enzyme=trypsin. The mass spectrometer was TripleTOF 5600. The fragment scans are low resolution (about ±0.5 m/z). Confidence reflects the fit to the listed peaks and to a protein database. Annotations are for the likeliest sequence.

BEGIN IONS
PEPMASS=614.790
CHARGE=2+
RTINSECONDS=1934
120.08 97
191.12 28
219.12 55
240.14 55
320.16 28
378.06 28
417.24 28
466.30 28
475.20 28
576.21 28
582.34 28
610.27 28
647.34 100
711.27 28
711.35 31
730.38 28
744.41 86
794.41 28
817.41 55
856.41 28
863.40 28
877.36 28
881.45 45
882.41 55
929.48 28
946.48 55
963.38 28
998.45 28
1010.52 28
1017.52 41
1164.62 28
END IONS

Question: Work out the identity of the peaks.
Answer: 191.12 a2, 219.12 b2, 320.16 a3, 417.24 b4-H2O, 582.34 b5, 647.34 y5, 711.35 b6, 794.41 y6, 863.40 y7-H2O, 881.45 y7, 929.48 a8, 1010.52 y8

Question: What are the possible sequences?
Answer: FAESFEM(+15.99)VPR - high

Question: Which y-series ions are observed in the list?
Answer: y5, y6, y7 and y8.

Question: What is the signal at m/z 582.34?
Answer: Peak m/z 582.34 -> b5: the first 5 residues (FAESF), charge 1+.

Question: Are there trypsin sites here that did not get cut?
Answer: Zero.